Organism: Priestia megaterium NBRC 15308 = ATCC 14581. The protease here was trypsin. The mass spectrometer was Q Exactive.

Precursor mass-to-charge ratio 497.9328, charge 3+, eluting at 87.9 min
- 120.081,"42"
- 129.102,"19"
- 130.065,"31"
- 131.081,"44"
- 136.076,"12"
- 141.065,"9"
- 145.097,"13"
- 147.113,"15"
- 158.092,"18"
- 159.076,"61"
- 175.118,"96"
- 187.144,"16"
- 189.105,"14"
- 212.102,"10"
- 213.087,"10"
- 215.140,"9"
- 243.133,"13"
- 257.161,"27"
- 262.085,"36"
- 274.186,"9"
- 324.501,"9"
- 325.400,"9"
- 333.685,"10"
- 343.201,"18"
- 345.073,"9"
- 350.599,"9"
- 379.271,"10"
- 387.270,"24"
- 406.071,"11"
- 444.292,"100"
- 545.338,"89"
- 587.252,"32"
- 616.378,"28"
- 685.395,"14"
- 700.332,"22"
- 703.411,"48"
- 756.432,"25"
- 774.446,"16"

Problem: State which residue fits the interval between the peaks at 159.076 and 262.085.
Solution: gap=103.009; residue=cysteine (C); residue mass=103.009

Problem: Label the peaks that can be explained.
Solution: y1 +R (175.118), y2 +V (274.186), y3 +I (387.270), y4 +G (444.292), y5 +T (545.338), y6 +A (616.378), y7 +S (703.411), y8 +A (774.446), b2 +TG (159.076), b3 +C (262.085), y1-NH3 (158.092), y2-NH3 (257.161), y7-H2O (685.395), y7-H2O 2+ (343.201), y8-H2O (756.432), b2-H2O (141.065), b6-H2O (587.252), b7-H2O (700.332), a2 (131.081), int(TI-CO) (187.144), int(TI) (215.140), int(LE) (243.133)

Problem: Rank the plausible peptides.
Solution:
1. TGCLETIASATGIVR (confidence 99%)

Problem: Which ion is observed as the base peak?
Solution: The ion y4 accounts for m/z 444.292: the last 4 residues (GIVR), charge 1+.

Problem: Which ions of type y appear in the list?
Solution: y1, y2, y3, y4, y5, y6, y7 and y8.

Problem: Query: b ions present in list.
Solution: b2 and b3.

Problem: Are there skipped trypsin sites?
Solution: No site was missed.